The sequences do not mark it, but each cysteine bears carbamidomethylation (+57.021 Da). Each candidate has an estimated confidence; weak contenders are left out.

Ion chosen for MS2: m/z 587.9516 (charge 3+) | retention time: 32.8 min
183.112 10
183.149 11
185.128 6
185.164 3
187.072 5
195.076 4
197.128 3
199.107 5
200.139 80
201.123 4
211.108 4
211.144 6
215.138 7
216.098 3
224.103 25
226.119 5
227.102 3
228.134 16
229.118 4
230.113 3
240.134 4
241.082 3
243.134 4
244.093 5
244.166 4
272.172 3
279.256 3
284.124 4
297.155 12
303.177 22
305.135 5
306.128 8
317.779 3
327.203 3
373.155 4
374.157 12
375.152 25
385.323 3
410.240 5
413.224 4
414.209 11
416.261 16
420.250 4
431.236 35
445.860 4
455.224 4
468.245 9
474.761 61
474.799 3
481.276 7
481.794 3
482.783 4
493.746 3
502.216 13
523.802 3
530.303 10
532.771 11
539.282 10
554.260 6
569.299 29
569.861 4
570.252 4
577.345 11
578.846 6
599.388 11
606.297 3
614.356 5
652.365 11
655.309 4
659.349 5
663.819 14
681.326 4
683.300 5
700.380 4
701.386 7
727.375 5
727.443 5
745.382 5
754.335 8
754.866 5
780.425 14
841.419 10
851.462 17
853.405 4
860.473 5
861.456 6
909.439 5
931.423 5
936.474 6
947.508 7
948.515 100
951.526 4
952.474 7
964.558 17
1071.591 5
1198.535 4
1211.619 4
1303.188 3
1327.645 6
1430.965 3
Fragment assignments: 754.335 = y6, 554.260 = y4, 909.439 = b9, 683.300 = y5, 681.326 = b7, 455.224 = b9(2+), 853.405 = y7, 216.098 = b2
Leading candidate: QSHIGSAIDVAESEYR 90%
Modifications: none
Mass error: +0.0 ppm
Explained intensity: 4%
Bonds covered: 6 of 15
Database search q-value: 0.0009
Likely also present: RLEAQEGGPVQPTLIR/3 at m/z 588.66, with 599.388 = y5, 727.375 = b6, 727.443 = y6, 841.419 = b8

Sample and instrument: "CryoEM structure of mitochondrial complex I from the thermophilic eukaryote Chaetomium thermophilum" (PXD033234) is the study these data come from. This sample is of Thermochaetoides thermophila origin. The sample: material: purified mitochondrial complex I. The digesting enzyme was trypsin. MS/MS on Orbitrap Fusion Lumos, fragmentation by HCD.